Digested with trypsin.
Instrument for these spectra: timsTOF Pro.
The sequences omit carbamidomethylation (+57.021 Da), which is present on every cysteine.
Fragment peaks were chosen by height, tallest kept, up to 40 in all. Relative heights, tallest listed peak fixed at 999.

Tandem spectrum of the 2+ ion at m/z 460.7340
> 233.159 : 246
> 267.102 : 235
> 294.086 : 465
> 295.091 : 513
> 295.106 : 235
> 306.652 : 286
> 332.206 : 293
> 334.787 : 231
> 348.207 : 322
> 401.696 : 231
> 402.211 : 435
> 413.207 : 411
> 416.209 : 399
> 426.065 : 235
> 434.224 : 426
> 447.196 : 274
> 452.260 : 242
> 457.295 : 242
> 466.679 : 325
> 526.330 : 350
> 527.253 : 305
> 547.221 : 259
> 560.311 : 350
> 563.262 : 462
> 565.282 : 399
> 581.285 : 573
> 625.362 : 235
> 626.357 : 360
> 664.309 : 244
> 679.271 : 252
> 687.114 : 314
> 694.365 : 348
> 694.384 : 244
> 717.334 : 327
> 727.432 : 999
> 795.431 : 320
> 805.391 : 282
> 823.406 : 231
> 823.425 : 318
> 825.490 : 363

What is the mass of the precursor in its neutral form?
919.453 Da = 2 × (m/z − 1.00728).

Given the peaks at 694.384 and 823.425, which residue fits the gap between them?
The spacing comes out at 129.041. That corresponds to glutamate (E), residue mass 129.043.

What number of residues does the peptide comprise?
Peptide length = 8 residues.

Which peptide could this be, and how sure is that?
PELFETGK
Probability: 99%
Not ruled out: none close

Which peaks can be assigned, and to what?
416.21 is y(4)-18; 434.22 is y(4); 581.29 is y(5); 694.38 is y(6); 717.33 is b(6); 823.43 is y(7)

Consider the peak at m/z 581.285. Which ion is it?
m/z 581.285 = y(5); the last 5 residues (FETGK), charge 1+.

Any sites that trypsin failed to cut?
There are none.

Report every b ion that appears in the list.
b6.